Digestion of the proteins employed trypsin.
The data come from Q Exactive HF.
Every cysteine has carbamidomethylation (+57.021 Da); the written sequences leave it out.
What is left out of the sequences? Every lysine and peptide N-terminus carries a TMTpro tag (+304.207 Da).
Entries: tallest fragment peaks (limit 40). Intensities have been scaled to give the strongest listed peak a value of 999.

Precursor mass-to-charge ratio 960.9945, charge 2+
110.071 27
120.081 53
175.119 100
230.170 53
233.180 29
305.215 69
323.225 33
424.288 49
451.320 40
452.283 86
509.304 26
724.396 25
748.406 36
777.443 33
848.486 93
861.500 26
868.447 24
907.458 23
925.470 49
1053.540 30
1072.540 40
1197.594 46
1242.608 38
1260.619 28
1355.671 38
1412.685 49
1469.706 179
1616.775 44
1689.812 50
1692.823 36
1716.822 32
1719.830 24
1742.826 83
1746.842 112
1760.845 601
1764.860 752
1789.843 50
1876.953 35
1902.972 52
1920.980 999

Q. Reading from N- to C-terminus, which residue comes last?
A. Arginine, R.

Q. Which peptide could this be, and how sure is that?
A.
- FGGGTGSGFTSLLMER, probability 0.99

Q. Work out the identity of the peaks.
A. y1 at 175.119 | y6 at 748.406 | y9 at 1053.540 | y11 at 1197.594 | y13 at 1355.671 | y14 at 1412.685 | y15 at 1469.706 | b1 at 452.283 | b2 at 509.304 | b5 at 724.396 | b7 at 868.447 | b8 at 925.470 | b9 at 1072.540 | b11 at 1260.619 | b8-H2O at 907.458 | b11-H2O at 1242.608 | a1 at 424.288 | parent at 1920.980 | immonium F at 120.081 | whole tag at 305.215

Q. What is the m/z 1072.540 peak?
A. Identity of m/z 1072.540: b9 - the first 9 residues (FGGGTGSGF), charge 1+.

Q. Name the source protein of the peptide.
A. Tubulin alpha-8 chain (Tuba8, Q6AY56), residues 141 to 156 (not unique: other genes encoding it, 8).